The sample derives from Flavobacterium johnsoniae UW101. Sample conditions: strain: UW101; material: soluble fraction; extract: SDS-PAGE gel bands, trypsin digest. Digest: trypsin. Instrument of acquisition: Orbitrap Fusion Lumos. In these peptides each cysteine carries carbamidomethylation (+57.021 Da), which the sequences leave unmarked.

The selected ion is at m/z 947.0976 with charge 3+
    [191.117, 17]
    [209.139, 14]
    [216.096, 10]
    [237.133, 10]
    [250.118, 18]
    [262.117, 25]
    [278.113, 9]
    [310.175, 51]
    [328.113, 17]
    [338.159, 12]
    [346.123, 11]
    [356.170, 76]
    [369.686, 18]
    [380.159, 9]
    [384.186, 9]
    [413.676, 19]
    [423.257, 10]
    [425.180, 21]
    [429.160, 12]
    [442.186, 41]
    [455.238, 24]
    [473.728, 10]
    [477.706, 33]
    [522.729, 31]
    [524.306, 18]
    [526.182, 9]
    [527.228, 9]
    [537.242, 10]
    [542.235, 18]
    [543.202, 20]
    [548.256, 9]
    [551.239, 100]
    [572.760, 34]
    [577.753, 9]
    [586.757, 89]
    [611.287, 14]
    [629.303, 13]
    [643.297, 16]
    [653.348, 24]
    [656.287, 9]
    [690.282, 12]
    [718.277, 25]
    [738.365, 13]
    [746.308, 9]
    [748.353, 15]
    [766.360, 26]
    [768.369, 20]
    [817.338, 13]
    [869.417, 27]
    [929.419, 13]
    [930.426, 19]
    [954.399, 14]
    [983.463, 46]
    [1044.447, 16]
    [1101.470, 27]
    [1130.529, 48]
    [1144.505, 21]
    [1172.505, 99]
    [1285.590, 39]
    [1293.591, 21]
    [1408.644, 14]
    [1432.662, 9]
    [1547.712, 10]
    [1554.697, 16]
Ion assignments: y2 +YK = 310.18, y3 +I = 423.26, y4 +T = 524.31, y5 +E = 653.35, y6 +D = 768.37, y7 +T = 869.42, y8 +N = 983.46, y9 +F = 1130.53, y10 +Y = 1293.59, y12 +FN = 1554.70, b3 +AFH = 356.17, b4 +V = 455.24, b6 +SS = 629.30, b7 +H = 766.36, b8 +Y = 929.42, b9 +D = 1044.45, b9++ = 522.73, b10 +G = 1101.47, b10++ = 551.24, b11 +A = 1172.51, b11++ = 586.76, b12 +I = 1285.59, b12++ = 643.30, b13 +F = 1432.66, b3-H2O = 338.16, b6-H2O = 611.29, b7-H2O = 748.35, b10-H2O++ = 542.24, b11-H2O++ = 577.75, a2 = 191.12, a7 = 738.37, a11 = 1144.51, internal HV-CO = 209.14, internal NT = 216.10, internal HV = 237.13, internal NY-CO = 250.12, internal FN = 262.12, internal NY = 278.11, internal TDE-H2O = 328.11, internal TDE = 346.12, internal FNY = 425.18
Peptide: AFHVSSHYDGAIFNYFNTDETIYK [99%]
Theoretical neutral mass: 2838.2926 Da | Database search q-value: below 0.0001 | From protein: Bifunctional purine biosynthesis protein PurH (purH, A5FJX9) | Residues: 180-203 | Protein's organism: Flavobacterium johnsoniae